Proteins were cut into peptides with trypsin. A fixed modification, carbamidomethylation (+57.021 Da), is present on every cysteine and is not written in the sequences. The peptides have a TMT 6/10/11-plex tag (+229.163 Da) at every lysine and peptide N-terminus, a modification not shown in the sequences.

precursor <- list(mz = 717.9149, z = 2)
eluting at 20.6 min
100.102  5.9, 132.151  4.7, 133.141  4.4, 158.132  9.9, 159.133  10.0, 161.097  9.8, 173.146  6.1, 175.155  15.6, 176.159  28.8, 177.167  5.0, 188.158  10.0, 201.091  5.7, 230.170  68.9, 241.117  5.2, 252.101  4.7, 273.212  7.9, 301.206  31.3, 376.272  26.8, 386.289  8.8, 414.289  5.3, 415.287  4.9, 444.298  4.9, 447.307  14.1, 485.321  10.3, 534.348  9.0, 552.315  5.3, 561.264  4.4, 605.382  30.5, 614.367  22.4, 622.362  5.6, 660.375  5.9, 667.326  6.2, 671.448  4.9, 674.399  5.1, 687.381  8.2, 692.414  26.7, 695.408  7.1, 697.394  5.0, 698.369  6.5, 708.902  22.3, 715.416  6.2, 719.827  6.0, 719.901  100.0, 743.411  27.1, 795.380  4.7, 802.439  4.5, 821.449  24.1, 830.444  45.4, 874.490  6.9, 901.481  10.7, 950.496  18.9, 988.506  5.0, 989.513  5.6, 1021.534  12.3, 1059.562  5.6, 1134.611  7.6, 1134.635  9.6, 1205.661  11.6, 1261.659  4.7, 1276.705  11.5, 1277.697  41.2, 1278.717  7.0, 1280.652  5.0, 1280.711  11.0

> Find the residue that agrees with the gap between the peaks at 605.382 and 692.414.
That is a gap of 87.032, so it matches serine (S) (residue mass 87.032).

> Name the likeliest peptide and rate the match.
ALAEESASAK
Assignment confidence: secure
Runners-up: none

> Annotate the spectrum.
230.170 (tag ion), 830.444 (b6), 301.206 (b1), 605.382 (y4), 743.411 (b5), 376.272 (y1), 692.414 (y5), 821.449 (y6), 614.367 (b4), 708.902 (p-H2O^2), 950.496 (y7), 447.307 (y2), 1021.534 (y8), 901.481 (b7), 485.321 (b3), 534.348 (y3), 386.289 (a2), 273.212 (a1), 1134.611 (y9), 715.416 (a5), 1059.562 (b9), 989.513 (b8 13C), 414.289 (b2), 674.399 (y5-H2O), 988.506 (b8)